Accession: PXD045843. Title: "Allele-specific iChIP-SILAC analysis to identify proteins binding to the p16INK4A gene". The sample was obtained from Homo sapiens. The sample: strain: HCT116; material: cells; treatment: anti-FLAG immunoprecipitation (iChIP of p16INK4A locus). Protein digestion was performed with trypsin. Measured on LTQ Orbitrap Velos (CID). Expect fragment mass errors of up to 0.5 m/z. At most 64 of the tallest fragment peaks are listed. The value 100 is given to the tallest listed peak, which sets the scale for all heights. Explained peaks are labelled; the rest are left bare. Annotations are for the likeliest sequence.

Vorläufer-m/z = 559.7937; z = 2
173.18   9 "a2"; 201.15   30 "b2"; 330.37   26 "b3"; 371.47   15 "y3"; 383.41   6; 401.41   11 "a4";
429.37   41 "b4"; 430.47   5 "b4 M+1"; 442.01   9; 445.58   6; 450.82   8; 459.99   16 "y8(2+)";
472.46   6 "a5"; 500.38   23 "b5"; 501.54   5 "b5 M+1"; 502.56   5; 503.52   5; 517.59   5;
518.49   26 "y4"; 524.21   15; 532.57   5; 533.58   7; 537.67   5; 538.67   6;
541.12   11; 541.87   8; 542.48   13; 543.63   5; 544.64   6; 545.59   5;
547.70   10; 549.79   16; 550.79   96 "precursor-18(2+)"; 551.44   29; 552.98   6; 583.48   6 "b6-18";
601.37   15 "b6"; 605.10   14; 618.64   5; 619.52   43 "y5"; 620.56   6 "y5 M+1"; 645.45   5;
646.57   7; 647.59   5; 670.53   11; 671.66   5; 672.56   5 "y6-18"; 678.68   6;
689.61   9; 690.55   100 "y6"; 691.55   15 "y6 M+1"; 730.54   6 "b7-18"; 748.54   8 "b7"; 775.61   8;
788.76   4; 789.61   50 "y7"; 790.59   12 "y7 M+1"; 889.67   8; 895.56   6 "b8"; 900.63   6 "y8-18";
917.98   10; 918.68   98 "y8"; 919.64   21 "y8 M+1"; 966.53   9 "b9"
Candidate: AEEVATFFAK(+6)
Posterior probability: 99%
PTMs: a heavy SILAC label on K10
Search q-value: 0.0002
Taxon: Homo sapiens
Observed mass: 1117.573 Da
Order not shown by the fragments: A1-E2